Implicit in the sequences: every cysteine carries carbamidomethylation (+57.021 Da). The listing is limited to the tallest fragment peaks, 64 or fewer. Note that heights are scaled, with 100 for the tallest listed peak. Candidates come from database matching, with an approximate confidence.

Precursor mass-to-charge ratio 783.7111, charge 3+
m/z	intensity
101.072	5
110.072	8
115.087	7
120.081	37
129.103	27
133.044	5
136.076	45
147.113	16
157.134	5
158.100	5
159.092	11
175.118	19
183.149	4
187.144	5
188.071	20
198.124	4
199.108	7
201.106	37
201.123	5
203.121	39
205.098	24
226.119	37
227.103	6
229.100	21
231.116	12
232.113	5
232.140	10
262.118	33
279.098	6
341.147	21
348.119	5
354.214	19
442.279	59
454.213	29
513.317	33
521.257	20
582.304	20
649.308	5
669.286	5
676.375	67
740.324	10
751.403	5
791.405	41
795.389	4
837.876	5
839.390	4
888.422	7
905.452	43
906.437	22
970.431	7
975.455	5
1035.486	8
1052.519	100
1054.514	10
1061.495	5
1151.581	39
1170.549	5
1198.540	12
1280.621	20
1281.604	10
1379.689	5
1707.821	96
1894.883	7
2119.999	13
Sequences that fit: unassigned

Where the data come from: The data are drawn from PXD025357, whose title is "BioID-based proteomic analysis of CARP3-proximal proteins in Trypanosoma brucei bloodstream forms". Derived from Trypanosoma brucei. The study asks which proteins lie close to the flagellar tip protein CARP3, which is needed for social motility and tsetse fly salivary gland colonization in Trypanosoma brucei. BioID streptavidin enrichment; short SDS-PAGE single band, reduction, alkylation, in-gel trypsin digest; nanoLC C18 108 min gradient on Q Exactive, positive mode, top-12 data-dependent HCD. Recorded for this sample: material: cells; time: bloodstream form. Proteolysis: trypsin. The instrument used was Q Exactive. Where isotope peaks gave a fragment's charge, it was converted to its singly charged m/z.